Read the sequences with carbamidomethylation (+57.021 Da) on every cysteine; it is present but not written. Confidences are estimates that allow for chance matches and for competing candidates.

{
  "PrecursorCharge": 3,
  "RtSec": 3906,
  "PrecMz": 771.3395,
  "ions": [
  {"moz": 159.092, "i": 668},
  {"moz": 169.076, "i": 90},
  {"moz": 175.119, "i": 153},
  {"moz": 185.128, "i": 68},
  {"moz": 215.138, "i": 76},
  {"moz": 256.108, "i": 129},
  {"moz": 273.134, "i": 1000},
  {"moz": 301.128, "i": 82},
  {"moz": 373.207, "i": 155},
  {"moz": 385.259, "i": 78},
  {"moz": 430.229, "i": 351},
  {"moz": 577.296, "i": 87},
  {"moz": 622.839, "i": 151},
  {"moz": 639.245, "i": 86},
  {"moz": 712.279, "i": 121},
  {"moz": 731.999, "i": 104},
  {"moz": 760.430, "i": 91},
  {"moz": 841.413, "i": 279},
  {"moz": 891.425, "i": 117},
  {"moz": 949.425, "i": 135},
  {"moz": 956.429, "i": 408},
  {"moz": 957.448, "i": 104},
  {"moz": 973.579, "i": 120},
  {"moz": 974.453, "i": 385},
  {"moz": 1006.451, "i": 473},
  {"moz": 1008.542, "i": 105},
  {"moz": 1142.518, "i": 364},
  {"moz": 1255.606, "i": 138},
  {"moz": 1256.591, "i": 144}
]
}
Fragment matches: y3 +PEK (373.207), y4 +G (430.229), y5 +F (577.296), y7 +YT (841.413), y8 +D (956.429), y9 +W (1142.518), y10 +L (1255.606), y13²⁺ +M[+15.9949]K[+114.0429]H (891.425), y15²⁺ +DD (1006.451), b2 +NW (301.128), y15-CH4SO²⁺ (974.453), a2 (273.134), imm(W) (159.092)
Proposed peptide: NWDDM[+15.9949]K[+114.0429]HLWDYTFGPEK (prob. 99%)
Modifications: oxidation on M5 and a diglycine remnant of ubiquitin on K6 | Chemical formula: C105H142N26O32S | Calculated monoisotopic mass: 2311.0004 Da | Precursor mass error: -1.6 ppm | Neutral mass: 2310.997 Da | Order taken from the database: N1-W2, M5-H7, Y11-T12, P15-K17

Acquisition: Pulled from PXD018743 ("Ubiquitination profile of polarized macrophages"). Derived from Mus musculus. Sample conditions: material: macrophages; treatment: vehicle (PBS); extract: K-ε-GG ubiquitin remnant peptide enrichment. Proteolysis was carried out with trypsin. Fragmentation was carried out by HCD, with Q Exactive as the instrument.